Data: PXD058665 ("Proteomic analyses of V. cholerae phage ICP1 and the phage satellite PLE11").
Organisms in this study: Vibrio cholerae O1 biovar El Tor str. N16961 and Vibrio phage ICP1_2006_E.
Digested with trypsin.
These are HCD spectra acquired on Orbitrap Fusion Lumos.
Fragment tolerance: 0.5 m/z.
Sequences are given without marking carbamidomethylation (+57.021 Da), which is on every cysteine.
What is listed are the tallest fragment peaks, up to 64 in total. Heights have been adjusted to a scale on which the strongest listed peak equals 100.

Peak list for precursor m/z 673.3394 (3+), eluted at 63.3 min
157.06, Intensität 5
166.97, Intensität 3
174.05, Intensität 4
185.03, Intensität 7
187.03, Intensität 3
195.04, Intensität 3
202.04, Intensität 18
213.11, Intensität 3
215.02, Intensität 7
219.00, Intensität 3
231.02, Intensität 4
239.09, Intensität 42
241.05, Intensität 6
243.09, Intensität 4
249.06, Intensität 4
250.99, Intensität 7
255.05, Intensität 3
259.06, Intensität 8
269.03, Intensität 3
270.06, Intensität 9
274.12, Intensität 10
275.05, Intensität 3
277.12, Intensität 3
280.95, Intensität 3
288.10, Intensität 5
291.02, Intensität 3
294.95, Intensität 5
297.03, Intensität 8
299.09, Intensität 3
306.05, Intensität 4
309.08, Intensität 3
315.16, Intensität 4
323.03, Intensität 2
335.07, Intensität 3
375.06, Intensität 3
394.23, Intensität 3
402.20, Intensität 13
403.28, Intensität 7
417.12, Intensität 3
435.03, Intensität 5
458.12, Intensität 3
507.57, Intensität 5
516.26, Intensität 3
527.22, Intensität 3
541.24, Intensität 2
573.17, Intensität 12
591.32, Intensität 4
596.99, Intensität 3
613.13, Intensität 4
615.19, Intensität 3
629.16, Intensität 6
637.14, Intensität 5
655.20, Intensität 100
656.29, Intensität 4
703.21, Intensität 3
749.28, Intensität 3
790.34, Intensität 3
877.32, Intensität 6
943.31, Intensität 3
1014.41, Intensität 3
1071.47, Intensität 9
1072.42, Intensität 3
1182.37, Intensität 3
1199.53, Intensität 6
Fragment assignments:
mz,ion
402.20,y3
259.06,y4++
790.34,y7
877.32,y8
1014.41,y9
1071.47,y10
1199.53,y11
202.04,b2
315.16,b3
573.17,b5
185.03,b2-NH3
174.05,a2
1072.42,y10 M+1
First choice: SNIEEFVQGHSSSVDVRK 0.99
Molecular formula: C85H136N26O31 | Calculated monoisotopic mass: 2016.9865 Da | Precursor mass error: +4.9 ppm | Intensity explained: 22% | Cleavages seen: 10 of 17 | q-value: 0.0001 | Residues the ladder does not order: S1-N2, F6-V7, S12-V14, V16-K18